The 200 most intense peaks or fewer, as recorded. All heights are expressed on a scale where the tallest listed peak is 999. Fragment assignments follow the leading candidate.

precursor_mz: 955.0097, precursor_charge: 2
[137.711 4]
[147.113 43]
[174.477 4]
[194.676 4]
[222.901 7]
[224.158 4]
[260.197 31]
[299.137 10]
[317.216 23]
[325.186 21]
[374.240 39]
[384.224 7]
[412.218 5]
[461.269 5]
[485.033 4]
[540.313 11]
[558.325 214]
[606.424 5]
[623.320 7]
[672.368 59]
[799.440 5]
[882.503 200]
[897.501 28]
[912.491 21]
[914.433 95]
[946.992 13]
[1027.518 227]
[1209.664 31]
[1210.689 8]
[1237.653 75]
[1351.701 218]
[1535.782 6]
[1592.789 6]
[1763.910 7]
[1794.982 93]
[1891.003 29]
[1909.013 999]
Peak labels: parent (1909.013) | b10 (1027.518) | b13 (1351.701) | y6 (558.325) | y9 (882.503) | b9 (914.433) | b12 (1237.653) | y7 (672.368) | y1 (147.113) | y4 (374.240) | a12 (1209.664) | y2 (260.197) | y18²⁺ (897.501) | y3 (317.216) | int. PIN (325.186) | y6-H2O (540.313) | int. NPS (299.137) | b15 (1535.782) | b16 (1592.789) | y5 (461.269) | int. INPS (412.218)
Possible identities:
1. DGATRLNGEIPINPSGGLK	0.99
Formula: C81H137N25O28
Monoisotopic mass: 1908.0065 Da
Matched intensity: 91%
Cleavages seen: 10 of 18
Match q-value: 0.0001
Protein's organism: Nitrososphaera viennensis
Neutral mass: 1908.005 Da

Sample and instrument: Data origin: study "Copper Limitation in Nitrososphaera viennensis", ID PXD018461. organism=Nitrososphaera viennensis EN76. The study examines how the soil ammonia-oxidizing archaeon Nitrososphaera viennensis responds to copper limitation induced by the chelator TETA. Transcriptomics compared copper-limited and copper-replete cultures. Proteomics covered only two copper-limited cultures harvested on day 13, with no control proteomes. The enzyme used for digestion was trypsin. Instrument of acquisition: Q Exactive Plus. Fragment m/z values are singly charged equivalents where a charge could be assigned, and as recorded otherwise.